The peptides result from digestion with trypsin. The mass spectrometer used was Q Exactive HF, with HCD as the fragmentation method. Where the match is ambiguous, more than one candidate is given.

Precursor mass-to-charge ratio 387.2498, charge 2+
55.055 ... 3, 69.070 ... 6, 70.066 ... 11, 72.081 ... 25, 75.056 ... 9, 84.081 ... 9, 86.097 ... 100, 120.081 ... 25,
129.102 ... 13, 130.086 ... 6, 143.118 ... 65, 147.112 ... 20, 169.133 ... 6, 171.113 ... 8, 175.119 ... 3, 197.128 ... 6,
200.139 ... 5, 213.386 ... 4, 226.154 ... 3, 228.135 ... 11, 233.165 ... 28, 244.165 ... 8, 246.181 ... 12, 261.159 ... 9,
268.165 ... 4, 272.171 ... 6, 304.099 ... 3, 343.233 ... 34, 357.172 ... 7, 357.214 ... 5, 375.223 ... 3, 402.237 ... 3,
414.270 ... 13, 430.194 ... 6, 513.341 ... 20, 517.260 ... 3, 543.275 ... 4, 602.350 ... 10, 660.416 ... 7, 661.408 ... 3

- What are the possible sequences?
  1. IFVAPVK [very high, 99%]

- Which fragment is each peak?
  - Imm-P, 70.07
- Imm-V, 72.08
- Imm-K-NH3, 84.08
- Imm-L/I, 86.10
- Imm-F, 120.08
- y1-H2O, 129.10
- y1-NH3, 130.09
- internal-VA-CO, 143.12
- y1, 147.11
- internal-PV-CO, 169.13
- internal-VA, 171.11
- internal-PV, 197.13
- a2, 233.17
- y2, 246.18
- b2, 261.16
- internal-VAP, 268.17
- y3, 343.23
- y4, 414.27
- y5, 513.34

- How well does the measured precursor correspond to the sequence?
  The theoretical value, m/z 387.2496, yields a relative error of +0.4 ppm.

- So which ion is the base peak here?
  For m/z 86.097, the assignment is Imm-L/I: the immonium ion of leucine or isoleucine.